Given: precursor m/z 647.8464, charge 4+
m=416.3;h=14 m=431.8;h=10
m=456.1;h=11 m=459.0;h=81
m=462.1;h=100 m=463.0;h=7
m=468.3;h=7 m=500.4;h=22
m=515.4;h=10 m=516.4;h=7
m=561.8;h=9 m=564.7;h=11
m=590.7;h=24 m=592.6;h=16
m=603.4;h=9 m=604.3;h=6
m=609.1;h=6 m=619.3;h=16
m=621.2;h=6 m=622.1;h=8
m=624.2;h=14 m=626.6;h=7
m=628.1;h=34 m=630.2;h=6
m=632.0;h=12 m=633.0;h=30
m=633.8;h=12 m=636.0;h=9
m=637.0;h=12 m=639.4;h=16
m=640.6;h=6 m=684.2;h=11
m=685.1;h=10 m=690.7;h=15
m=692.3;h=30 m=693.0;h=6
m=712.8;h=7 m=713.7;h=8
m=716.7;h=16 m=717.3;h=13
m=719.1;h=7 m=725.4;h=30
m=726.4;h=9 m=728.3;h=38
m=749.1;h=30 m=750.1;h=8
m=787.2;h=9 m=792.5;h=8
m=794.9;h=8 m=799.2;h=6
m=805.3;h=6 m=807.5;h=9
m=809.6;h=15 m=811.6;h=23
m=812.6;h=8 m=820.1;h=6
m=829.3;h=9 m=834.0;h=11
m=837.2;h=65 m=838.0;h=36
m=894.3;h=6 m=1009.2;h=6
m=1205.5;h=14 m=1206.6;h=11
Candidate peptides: {"(+229.16)-WVPLHLDDVRPDSQERPGSR": "almost certain, 99%"}
Formula: C110[13C]4H179N34[15N]O34; Precursor error: +4.1 ppm; Bond coverage: 10 of 19; Protein match: La ribonucleoprotein 1B (Larp1b, F6U5V1); Position in protein: 284-303; Stretches of unproven order: W1-V2, P3-L4, V9-R10, P11-D12, Q14-E15, R16-R20
Fragment annotation: 829.3 y7+, 459.0 y8++ +S, 564.7 y10++ +PD, 462.1 y12+++ +VR, 500.4 y13+++ +D, 807.5 y14++ +D, 622.1 y16+++ +HL, 515.4 b2+ +(+229.16)-WV, 431.8 b5++ +PLH, 1205.5 b8+ +LDD, 603.4 b8++, 837.2 b12++, 1009.2 b15++ +SQE, 416.3 y4+ or b1+, 692.3 y12++ or y18+++, 1206.6 b8+ isotope

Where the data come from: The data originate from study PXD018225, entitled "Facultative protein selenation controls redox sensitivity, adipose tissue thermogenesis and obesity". The sample originates from Mus musculus. Proteolysis: trypsin. Instrument: LTQ Orbitrap Velos, CID. Fragment masses are of low resolution, good to about 0.5 m/z.